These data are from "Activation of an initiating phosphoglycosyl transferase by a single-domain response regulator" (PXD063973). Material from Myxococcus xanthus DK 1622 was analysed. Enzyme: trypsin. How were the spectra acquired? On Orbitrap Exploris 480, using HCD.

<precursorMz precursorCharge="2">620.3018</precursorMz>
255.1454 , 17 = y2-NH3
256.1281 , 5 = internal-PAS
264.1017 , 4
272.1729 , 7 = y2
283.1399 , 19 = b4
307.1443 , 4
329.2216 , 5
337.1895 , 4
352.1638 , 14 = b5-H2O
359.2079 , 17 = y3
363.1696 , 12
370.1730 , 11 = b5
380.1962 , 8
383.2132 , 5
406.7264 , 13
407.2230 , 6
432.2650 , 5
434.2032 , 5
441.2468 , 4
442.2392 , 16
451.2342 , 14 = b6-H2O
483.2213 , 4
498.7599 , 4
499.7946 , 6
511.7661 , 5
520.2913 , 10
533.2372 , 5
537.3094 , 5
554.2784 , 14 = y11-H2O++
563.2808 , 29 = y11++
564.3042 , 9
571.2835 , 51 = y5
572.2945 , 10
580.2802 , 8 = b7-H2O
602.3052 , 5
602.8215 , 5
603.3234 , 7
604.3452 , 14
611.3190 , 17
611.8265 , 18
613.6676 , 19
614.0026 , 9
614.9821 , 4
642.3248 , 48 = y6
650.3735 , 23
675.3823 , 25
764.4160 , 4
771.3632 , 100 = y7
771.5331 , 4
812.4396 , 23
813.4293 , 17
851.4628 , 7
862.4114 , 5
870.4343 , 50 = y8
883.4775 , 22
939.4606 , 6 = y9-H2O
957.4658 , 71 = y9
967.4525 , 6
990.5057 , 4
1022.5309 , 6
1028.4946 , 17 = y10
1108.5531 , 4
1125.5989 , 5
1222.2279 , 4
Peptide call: GGPASVEAPDSPR
Chance of being right: 0.99
Runners-up: none in contention
Formula: C51H82N16O20; Monoisotopic mass: 1238.5891 Da; Error: -0.1 ppm; Intensity explained: 55%; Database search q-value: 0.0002; Protein's organism: Myxococcus xanthus; Measured neutral mass: 1238.589 Da; Order not fixed by the main ion series: P9-D10, P12-R13